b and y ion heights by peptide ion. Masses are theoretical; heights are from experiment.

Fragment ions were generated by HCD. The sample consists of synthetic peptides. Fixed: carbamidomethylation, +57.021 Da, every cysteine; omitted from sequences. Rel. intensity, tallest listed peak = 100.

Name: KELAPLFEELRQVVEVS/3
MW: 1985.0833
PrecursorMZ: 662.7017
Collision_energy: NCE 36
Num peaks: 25
106.050 41 y1
205.118 53 y2
258.145 17 b2
270.163 2 b5++
334.161 6 y3
371.229 14 b3
400.239 5 b7++
433.229 1 y4
442.266 60 b4
464.761 3 b8++
529.282 2 b9++
539.319 5 b5
652.403 27 b6
663.874 22 b11++
727.904 73 b12++
777.438 91 b13++
799.471 12 b7
816.457 2 y7
826.972 63 b14++
891.493 100 b15++
928.514 4 b8
929.541 3 y8
941.028 2 b16++
1057.556 4 b9
1326.742 1 b11

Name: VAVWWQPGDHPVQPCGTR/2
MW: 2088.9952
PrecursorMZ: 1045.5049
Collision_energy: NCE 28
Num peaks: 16
175.119 36 y1
270.181 13 b3
456.261 29 b4
590.271 61 y5
642.340 9 b5
660.809 32 y12++
718.330 9 y6
770.398 29 b6
817.878 20 y14++
910.918 35 y15++
914.451 50 y8
960.452 13 y16++
1051.510 53 y9
1176.558 10 b10
1320.611 100 y12
1500.738 13 b13

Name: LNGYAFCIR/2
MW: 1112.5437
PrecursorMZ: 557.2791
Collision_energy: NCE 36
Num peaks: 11
175.119 26 y1
228.134 20 b2
285.156 14 b3
288.203 9 y2
415.205 1 y6++
448.234 18 y3
595.302 57 y4
666.339 100 y5
829.403 20 y6
886.424 82 y7
1000.467 27 y8

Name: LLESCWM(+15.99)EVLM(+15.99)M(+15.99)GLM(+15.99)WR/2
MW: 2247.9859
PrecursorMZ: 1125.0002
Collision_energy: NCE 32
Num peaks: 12
175.119 54 y1
227.175 89 b2
356.218 19 b3
361.198 48 y2
508.234 63 y3
678.339 53 y5
825.375 23 y6
936.395 16 b7
972.410 47 y7
1085.494 100 y8
1184.562 26 y9
1313.605 17 y10

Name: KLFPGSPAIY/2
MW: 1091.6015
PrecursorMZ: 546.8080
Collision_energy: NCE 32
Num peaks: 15
182.081 56 y1
242.186 2 b2
295.165 18 y2
364.211 2 b7++
389.255 15 b3
399.729 2 b8++
463.255 9 y4
543.329 2 b5
550.287 1 y5
630.361 25 b6
704.361 10 y7
727.414 1 b7
798.451 100 b8
851.430 1 y8
911.535 36 b9

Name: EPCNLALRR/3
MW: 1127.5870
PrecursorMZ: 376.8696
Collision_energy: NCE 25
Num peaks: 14
166.114 1 y2++
175.119 5 y1
222.656 3 y3++
227.103 1 b2
258.174 21 y4++
314.716 20 y5++
331.220 1 y2
371.738 74 y6++
444.304 1 y3
451.753 100 y7++
477.745 1 b8++
500.279 6 y8++
515.341 2 y4
628.425 1 y5

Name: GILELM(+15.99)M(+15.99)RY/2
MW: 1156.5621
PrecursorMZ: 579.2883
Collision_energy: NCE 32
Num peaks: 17
171.113 68 b2
182.081 12 y1
284.197 39 b3
316.630 4 y4++
338.182 13 y2
373.172 23 y5++
413.239 14 b4
437.694 2 y6++
485.218 27 y3
494.236 20 y7++
526.324 1 b5
550.778 1 y8++
632.253 58 y4
745.337 100 y5
874.380 97 y6
976.495 3 b8
987.464 56 y7

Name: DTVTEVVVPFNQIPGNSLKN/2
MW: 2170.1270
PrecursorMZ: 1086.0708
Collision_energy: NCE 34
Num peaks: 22
133.061 1 y1
217.082 7 b2
261.156 7 y2
316.150 8 b3
374.240 1 y3
417.198 8 b4
461.272 2 y4
546.241 19 b5
575.315 1 y5
632.336 2 y6
645.309 35 b6
664.852 1 y12++
714.386 1 y13++
729.389 100 y7
744.377 16 b7
842.473 6 y8
843.446 5 b8
970.532 2 y9
1084.575 2 y10
1328.696 23 y12
1427.764 3 y13
1526.833 1 y14

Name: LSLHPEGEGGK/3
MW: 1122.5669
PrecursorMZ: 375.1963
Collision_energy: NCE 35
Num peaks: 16
131.081 1 y3++
147.113 11 y1
201.123 6 b2
204.134 6 y2
261.156 20 y3
337.161 12 y7++
339.184 5 b6++
390.198 4 y4
405.691 28 y8++
447.220 27 y5
451.266 2 b4
462.233 1 y9++
505.749 7 y10++
576.262 16 y6
673.315 100 y7
810.374 4 y8

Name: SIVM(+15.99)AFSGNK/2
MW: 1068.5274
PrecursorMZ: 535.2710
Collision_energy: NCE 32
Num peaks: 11
147.113 35 y1
201.123 100 b2
261.156 11 y2
300.192 22 b3
318.177 10 y3
405.209 26 y4
447.227 3 b4
552.278 24 y5
623.315 52 y6
770.350 10 y7
869.419 3 y8

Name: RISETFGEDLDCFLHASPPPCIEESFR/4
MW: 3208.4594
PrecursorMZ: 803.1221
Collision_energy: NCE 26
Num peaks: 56
175.119 8 y1
270.192 1 b2
322.187 5 y2
357.224 2 b3
390.698 8 y6++
396.206 4 b7++
409.219 16 y3
460.727 6 b8++
486.267 6 b4
518.241 12 b9++
519.240 15 y8++
538.262 34 y4
567.766 43 y9++
574.783 8 b10++
587.315 20 b5
607.614 2 b15+++
616.292 94 y10++
632.296 7 b11++
659.808 1 y11++
660.304 6 b17+++
667.305 67 y5
692.655 7 b18+++
695.327 2 y12++
712.312 3 b12++
725.671 1 y18+++
734.383 22 b6
757.356 1 b20+++
763.856 3 y13++
780.389 48 y6
785.846 2 b13++
791.405 14 b7
820.398 3 y14++
842.388 3 b14++
910.917 9 b15++
920.447 8 b8
940.419 23 y7
946.436 17 b16++
973.948 7 y16++
989.952 100 b17++
1031.462 10 y17++
1035.474 24 b9
1037.472 66 y8
1038.478 42 b18++
1087.005 2 b19++
1088.004 5 y18++
1134.525 19 y9
1135.531 13 b20++
1145.517 5 y19++
1148.558 2 b10
1215.546 10 b21++
1231.578 10 y10
1238.549 4 y21++
1263.585 4 b11
1318.610 2 y11
1570.684 2 b13
1683.768 3 b14

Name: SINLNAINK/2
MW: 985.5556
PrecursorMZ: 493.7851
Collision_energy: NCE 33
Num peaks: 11
147.113 15 y1
201.123 100 b2
261.156 13 y2
315.166 5 b3
374.240 7 y3
445.277 5 y4
542.293 3 b5
559.320 12 y5
672.404 7 y6
786.447 26 y7
840.457 1 b8